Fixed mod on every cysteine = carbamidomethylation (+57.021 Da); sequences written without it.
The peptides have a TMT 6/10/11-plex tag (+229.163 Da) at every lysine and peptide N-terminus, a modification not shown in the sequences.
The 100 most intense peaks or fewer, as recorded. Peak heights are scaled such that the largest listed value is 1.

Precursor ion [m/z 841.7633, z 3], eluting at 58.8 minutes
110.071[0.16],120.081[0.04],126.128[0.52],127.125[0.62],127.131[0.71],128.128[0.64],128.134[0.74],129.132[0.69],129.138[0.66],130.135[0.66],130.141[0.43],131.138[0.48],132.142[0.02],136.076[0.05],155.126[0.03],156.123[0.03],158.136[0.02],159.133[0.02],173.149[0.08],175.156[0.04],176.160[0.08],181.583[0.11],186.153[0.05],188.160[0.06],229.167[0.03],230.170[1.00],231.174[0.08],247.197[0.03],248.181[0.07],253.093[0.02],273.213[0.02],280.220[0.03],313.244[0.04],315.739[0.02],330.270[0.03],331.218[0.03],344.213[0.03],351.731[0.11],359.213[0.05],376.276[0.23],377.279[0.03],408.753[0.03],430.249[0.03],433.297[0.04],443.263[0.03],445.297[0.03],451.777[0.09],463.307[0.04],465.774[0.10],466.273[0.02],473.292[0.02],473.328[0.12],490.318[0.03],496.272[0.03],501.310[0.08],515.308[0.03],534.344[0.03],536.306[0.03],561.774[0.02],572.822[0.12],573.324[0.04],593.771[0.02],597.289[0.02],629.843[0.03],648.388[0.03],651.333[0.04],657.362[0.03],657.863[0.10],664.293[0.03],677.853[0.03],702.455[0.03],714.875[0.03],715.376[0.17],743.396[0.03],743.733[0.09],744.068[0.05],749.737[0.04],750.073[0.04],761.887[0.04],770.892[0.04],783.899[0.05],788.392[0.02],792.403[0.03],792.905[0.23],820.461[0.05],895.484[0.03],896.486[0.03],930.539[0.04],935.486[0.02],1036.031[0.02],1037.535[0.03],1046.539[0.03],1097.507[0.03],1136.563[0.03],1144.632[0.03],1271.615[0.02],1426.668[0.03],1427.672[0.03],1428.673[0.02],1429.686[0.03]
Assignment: KDNNVDNESNDKSDEL
Probability: 90%
Modified residues: only the fixed ones
Formula: C95[13C]12H174N25[15N]3O41
Mass error: -1.0 ppm
Share of listed intensity explained: 69%
Backbone bonds with an ion: 9 of 15
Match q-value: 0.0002
Organism: Plasmodium falciparum
Measured neutral mass: 2522.268 Da
Order taken from the database: K1-D2, S9-N10, K12-L16
What each peak is: y5 (820.461), y6 +D (935.486), y8 +SN (1136.563), b2 +KD (702.455), b2++ (351.731), b3++ +N (408.753), b4 +N (930.539), b4++ (465.774), b5++ +V (515.308), b6 +D (1144.632), b6++ (572.822), b7++ +N (629.843), whole tag (230.170), reporter (126.128), reporter (127.125), reporter (127.131), reporter (128.128), reporter (128.134), reporter (129.132), reporter (129.138), reporter (130.135), reporter (130.141), reporter (131.138), reporter isotope (132.142), whole tag isotope (231.174), b4++ isotope (466.273), b6++ isotope (573.324)

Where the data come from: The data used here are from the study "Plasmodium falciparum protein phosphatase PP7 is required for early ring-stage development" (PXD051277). Organism: Plasmodium falciparum 3D7. The sample: strain: 3D7 DiCre PP7-HA:loxP; material: schizonts (saponin-lysed parasite pellet); medium: RPMI 1640 with Albumax II in human erythrocytes; extract: SMOAC phosphopeptide enrichment, basic reversed-phase fractionation; tmt channels: vehicle (DMSO) vs rapamycin-induced PP7 disruption, 5 each; fraction: fraction 4. The proteins underwent trypsin digestion. These are HCD spectra acquired on Orbitrap Eclipse.